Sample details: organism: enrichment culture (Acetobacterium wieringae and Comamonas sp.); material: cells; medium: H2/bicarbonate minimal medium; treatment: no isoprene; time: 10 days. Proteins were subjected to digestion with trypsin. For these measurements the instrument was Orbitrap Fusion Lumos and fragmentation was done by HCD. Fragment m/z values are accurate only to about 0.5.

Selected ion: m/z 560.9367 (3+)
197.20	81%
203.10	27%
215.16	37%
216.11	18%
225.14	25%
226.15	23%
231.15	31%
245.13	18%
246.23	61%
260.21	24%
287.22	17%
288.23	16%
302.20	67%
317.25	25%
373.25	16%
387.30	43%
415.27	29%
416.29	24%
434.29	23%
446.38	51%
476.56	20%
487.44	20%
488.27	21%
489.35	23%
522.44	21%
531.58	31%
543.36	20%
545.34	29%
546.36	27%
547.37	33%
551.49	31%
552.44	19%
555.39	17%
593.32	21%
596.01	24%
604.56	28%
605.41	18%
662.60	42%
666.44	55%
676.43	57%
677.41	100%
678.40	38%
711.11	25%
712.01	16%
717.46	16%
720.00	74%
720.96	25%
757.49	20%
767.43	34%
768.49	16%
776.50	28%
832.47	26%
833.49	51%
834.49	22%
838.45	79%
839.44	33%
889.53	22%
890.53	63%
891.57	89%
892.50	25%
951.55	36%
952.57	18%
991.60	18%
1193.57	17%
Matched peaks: 215.16 (a_2) | 225.14 (b_2-H2O) | 246.23 (y_2) | 476.56 (y_8++) | 489.35 (y_4) | 604.56 (y_5 or y_10++) | 662.60 (y_11++) | 720.00 (y_12++) | 767.43 (y_6) | 768.49 (y_6 13C) | 776.50 (y_13++) | 838.45 (y_7) | 839.44 (y_7 13C) | 951.55 (y_8) | 952.57 (y_8 13C)
Candidates:
#1 ELDDEQIAYDKDVK [firm, 99%]
Modified residues: none
Molecular formula: C72H113N17O29
Precursor error: -0.4 ppm
Share of listed intensity explained: 26%
Precursor neutral mass: 1679.788 Da
Stretches of unproven order: D4-Q6, Y9-D10, K11-D12, V13-K14